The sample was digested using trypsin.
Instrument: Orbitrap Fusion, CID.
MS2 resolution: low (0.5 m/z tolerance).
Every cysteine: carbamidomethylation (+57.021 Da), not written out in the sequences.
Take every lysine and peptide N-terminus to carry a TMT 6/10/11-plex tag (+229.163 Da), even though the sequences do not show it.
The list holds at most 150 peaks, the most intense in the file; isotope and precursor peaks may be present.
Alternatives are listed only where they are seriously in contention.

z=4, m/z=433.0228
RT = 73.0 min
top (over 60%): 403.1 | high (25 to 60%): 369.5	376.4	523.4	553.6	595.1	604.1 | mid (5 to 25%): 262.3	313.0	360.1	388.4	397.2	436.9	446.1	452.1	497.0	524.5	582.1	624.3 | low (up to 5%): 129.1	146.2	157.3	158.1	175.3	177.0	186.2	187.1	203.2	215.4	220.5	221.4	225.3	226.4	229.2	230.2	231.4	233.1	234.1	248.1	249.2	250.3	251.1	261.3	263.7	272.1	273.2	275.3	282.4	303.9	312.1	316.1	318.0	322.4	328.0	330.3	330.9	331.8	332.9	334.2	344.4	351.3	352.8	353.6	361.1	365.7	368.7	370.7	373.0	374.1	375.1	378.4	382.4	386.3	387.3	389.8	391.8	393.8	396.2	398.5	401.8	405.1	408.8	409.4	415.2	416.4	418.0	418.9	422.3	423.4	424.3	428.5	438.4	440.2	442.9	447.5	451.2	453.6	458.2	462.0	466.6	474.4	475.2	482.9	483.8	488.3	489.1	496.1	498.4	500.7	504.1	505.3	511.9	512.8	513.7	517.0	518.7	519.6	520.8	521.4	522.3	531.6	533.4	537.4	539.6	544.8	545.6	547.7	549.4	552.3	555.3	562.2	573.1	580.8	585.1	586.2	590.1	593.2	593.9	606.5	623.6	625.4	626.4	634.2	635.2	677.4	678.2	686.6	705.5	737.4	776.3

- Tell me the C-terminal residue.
  K, lysine.

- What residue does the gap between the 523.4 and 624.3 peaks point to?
  The distance between the peaks is 100.9, which fits the residue mass of threonine (T), 101.0.

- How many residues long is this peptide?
  10 residues in total.

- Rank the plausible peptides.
  RRGFVFITFK
Match probability: 98%

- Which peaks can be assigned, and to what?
  262.3: y(2)++, 313.0: y(3)++, 331.8: b(6)+++, 369.5: y(4)++ or b(7)+++, 376.4: y(1)+, 403.1: b(8)+++, 452.1: b(9)+++, 497.0: b(6)++, 523.4: y(2)+, 524.5: y(2)+ M+1, 553.6: b(7)++, 604.1: b(8)++, 624.3: y(3)+, 625.4: y(3)+ M+1

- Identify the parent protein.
  Heterogeneous nuclear ribonucleoprotein A/B (HNRNPAB, Q99729), residues 194 to 203.

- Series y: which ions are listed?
  y1, y2 and y3.